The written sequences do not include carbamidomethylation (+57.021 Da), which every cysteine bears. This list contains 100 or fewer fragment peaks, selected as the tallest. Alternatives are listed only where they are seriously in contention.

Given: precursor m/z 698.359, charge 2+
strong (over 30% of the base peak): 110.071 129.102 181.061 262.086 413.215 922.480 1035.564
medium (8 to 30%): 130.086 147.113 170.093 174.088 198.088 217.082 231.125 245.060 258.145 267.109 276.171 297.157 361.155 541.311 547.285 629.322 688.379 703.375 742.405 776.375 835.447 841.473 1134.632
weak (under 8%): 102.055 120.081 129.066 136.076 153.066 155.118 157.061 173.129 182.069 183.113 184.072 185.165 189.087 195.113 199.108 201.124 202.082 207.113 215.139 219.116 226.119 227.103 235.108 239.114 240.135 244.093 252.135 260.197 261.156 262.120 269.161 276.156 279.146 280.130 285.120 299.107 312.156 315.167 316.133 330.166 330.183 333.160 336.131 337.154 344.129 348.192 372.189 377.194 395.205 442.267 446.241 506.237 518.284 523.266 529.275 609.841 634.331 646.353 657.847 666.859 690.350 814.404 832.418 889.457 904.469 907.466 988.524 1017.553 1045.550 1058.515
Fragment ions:
147.113: y1 +K
276.156: y2 +E
413.215: y3 +H
541.311: y4 +K
688.379: y5 +F
835.447: y6 +F
922.480: y7 +S
1035.564: y8 +I
518.284: y8++
1134.632: y9 +V
262.086: b2 +NM(ox)
361.155: b3 +V
129.102: y1-H2O
130.086: y1-NH3
258.145: y2-H2O
395.205: y3-H2O
904.469: y7-H2O
1017.553: y8-H2O
198.088: b2-CH4SO
245.060: b2-NH3
297.157: b3-CH4SO
344.129: b3-NH3
333.160: a3
173.129: internal IS-CO
183.113: internal IS-H2O
201.124: internal IS
207.113: internal SF-CO
235.108: internal SF
239.114: internal HE-CO
267.109: internal HE
276.171: internal FK
330.183: internal ISF-H2O
348.192: internal ISF
102.055: imm(E)
110.071: imm(H)
120.081: imm(F)
Ranked matches:
1) NM(ox)VISFFKHEK - secure
Mods: oxidation on M2 | Formula: C64H98N16O17S | Calculated mass: 1394.7017 Da | Matched intensity: 59% | Bonds covered: 9 of 10 | Precursor neutral mass: 1394.703 Da | Stretches of unproven order: N1-M2

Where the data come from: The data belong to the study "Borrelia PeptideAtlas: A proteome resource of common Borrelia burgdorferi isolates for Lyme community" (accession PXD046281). Organism of origin: Borreliella burgdorferi. Experimental condition: run type: fraction series; strain: B31-5A4; extract: total proteome, high pH reversed-phase fractionation; fraction: fraction 12.